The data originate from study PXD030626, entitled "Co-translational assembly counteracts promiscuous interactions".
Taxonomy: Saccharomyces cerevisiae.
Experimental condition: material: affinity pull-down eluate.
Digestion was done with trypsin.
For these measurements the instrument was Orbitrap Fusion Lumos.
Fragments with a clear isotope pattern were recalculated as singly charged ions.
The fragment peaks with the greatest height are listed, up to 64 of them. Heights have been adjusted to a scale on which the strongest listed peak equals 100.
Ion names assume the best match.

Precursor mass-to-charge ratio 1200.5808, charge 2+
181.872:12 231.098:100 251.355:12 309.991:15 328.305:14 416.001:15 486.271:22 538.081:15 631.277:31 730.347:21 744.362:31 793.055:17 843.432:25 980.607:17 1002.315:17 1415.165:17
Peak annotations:
ion	m/z
y2	231.098
b6	631.277
b7	744.362
b8	843.432
int. PLFQ	486.271
Proposed sequence: IGMAEEIVPLFQVAWNDAANPD [60%]
Measured neutral mass: 2399.147 Da